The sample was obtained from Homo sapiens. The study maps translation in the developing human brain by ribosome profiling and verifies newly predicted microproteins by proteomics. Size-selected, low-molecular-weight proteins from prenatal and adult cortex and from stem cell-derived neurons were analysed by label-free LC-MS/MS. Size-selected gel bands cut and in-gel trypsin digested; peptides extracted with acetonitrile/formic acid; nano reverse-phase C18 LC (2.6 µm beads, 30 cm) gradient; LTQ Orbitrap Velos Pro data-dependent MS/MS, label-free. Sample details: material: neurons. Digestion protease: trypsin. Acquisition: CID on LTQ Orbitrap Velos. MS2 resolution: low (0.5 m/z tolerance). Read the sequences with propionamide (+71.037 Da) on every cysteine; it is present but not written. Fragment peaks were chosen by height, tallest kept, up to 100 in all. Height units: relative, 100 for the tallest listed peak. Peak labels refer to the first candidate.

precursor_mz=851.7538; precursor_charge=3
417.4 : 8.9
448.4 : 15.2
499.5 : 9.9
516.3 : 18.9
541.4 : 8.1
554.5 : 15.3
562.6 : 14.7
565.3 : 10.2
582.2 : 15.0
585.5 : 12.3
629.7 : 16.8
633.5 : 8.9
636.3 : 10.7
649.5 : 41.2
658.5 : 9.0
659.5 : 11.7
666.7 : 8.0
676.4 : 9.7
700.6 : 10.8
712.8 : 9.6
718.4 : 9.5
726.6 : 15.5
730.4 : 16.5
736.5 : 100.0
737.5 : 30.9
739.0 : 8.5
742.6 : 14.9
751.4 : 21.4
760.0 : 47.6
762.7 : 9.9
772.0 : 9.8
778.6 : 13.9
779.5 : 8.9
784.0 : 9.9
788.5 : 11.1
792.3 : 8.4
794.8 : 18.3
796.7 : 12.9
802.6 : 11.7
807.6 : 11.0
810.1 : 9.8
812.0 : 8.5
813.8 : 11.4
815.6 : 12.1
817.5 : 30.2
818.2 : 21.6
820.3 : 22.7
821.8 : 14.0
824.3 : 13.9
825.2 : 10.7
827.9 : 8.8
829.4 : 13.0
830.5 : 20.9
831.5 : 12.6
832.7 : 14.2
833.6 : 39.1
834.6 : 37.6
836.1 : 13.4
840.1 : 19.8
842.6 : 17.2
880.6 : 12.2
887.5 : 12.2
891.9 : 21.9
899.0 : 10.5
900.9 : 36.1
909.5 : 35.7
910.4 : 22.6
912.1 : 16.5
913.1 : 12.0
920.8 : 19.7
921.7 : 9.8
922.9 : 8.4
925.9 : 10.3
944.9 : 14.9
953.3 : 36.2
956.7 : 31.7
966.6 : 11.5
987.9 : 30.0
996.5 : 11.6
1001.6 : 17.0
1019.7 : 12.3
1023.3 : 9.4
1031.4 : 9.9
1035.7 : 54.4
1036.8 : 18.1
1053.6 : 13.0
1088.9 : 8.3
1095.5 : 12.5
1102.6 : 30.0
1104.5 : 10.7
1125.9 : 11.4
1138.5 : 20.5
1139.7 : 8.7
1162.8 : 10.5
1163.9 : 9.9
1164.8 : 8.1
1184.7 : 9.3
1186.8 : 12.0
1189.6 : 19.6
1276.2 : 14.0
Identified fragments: {"448.4": "y4", "562.6": "y5", "649.5": "y6", "736.5": "y7", "920.8": "y9", "1035.7": "y10", "726.6": "y14 2+", "784.0": "y15 2+", "1019.7": "y20 2+", "516.3": "b4", "700.6": "b6", "815.6": "b7", "1102.6": "b10", "1189.6": "b11", "760.0": "b14 2+", "817.5": "b15 2+", "909.5": "b17 2+", "953.3": "b18 2+", "1053.6": "b20 2+", "737.5": "y7 isotope", "921.7": "y9 isotope", "1036.8": "y10 isotope"}
Assignment: VLFRPSDTAN(deam)SSNQDALSSNTSLK [highly likely]
Mods: deamidation on N10
Calculated monoisotopic mass: 2552.2354 Da
Mass error: +1.6 ppm
Bonds covered: 12 of 23
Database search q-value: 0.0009
Protein match: ER membrane protein complex subunit 5 (MMGT1, Q8N4V1)
Neutral mass: 2552.240 Da
Order not shown by the fragments: V1-R4, P5-S6, T8-A9, S12-Q14, A16-L17, T21-K24